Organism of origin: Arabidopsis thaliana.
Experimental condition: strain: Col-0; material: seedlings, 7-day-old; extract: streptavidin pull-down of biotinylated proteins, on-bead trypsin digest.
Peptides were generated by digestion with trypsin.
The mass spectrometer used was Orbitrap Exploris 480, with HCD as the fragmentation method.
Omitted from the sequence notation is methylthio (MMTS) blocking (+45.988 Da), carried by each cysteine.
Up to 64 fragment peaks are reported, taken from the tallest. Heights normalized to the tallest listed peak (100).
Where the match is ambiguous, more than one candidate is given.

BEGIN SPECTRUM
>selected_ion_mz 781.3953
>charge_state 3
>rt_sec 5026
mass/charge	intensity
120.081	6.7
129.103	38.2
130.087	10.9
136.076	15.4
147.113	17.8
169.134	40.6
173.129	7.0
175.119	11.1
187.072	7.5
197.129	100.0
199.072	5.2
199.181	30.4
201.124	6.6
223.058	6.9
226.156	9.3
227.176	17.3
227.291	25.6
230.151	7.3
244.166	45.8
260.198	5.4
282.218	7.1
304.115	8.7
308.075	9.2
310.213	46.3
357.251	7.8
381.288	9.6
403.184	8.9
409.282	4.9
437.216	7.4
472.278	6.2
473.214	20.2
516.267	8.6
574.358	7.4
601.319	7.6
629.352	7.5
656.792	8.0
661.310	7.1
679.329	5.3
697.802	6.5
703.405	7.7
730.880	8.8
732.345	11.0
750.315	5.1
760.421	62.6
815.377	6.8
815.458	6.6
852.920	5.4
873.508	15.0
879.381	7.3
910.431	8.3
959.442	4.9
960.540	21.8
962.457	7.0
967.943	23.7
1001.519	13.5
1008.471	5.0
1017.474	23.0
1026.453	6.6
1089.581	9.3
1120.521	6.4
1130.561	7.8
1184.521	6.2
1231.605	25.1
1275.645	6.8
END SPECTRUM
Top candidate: IISSEVYTSSGEESLGENSLLK, probability 99%
Molecular formula: C100H164N24O40; Theoretical neutral mass: 2341.1537 Da; Backbone bonds with an ion: 11 of 21; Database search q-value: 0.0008
Assignments:
129.103,y1-H2O
130.087,y1-NH3
136.076,Y immonium
147.113,y1
199.181,a2
227.176,b2
260.198,y2
304.115,int SSE
403.184,int SSEV
574.358,y5
629.352,b6
703.405,y6
760.421,y7
873.508,y8
960.540,y9
962.457,y18-H2O(2+)
1089.581,y10
1275.645,y12